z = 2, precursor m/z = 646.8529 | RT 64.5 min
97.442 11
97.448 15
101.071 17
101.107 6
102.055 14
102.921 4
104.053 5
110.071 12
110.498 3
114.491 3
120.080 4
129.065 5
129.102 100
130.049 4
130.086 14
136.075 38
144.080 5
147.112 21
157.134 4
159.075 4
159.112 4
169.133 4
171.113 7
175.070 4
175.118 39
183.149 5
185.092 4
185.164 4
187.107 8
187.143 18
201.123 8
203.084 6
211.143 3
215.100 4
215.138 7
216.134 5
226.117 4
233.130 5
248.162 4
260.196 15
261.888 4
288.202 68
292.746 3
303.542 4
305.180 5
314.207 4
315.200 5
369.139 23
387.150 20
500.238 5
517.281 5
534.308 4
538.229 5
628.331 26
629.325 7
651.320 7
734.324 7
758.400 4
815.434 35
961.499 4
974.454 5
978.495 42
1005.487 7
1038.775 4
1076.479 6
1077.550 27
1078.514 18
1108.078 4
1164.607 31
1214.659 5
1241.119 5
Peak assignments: 175.118 [y1 +R]; 288.202 [y2 +I]; 517.281 [y4 +ND]; 758.400 [y6 +LQ]; 815.434 [y7 +G]; 978.495 [y8 +Y]; 1077.550 [y9 +V]; 1164.607 [y10 +S]; 216.134 [b2 +KS]; 315.200 [b3 +V]; 1005.487 [b9]; 500.238 [y4-NH3]; 101.107 [a1]; 101.071 [imm. Q]; 136.075 [imm. Y]
Candidate: KSVYGLQNDIR
Confidence: 0.99
Elemental formula: C56H93N17O18; Intensity explained: 40%; From protein: Regulator of G-protein signaling 7 (Rgs7, O54829); Measured neutral mass: 1291.691 Da; Order not shown by the fragments: L6-Q7, N8-D9

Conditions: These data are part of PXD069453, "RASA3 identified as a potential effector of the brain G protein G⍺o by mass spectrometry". Source species: Mus musculus. Experimental condition: material: whole brain lysate immunoprecipitate; treatment: anti-Gαo IP, GTPγS; dose: 100 µM nucleotide; extract: gel plug in-gel tryptic digest. The digest was prepared with trypsin. Acquired on Q Exactive Plus with HCD.